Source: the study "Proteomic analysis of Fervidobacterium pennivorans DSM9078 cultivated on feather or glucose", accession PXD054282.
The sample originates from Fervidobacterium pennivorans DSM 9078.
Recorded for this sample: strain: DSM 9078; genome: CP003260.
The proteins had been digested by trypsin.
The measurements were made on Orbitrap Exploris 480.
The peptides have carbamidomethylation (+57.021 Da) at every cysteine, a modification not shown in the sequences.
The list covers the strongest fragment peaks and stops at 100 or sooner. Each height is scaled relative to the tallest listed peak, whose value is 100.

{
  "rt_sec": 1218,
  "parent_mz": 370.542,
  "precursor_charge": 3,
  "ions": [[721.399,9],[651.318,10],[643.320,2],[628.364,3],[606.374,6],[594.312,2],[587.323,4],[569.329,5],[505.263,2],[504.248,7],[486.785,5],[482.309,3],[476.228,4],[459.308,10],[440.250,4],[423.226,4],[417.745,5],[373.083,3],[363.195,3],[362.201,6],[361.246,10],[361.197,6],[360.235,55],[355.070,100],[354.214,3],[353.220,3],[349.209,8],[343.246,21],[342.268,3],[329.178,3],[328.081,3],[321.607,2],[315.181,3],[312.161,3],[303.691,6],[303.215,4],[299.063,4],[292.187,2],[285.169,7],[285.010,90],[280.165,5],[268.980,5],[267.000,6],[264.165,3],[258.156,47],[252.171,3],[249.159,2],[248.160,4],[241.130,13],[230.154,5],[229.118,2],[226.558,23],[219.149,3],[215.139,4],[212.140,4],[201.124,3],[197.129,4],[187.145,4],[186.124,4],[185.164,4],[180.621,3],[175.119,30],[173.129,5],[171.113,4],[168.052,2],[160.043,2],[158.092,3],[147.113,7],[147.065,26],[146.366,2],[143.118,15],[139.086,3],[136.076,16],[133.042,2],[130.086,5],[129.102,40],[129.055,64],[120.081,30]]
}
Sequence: M[Oxidation]KIDFVGKR
Match probability: 0.98
Modifications: oxidation on M1
Formula: C49H84N14O13S
Backbone bonds with an ion: 7 of 8
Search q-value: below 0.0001
Protein: Protein-export membrane protein SecF (secF, H9UE73)
Protein positions: 1-9
Protein's organism: Fervidobacterium pennivorans
Stretches of unproven order: M1-K2
Annotation:
120.081 → immonium F
158.092 → y1-NH3
175.119 → y1
180.621 → y3++
212.140 → b2-CH4SO
230.154 → y4++
303.215 → y2
303.691 → y5++
349.209 → p-CH4SO+++
360.235 → y3
361.197 → y6++
417.745 → y7++
440.250 → b4-CH4SO
459.308 → y4
504.248 → b4
587.323 → b5-CH4SO
606.374 → y5
651.318 → b5
721.399 → y6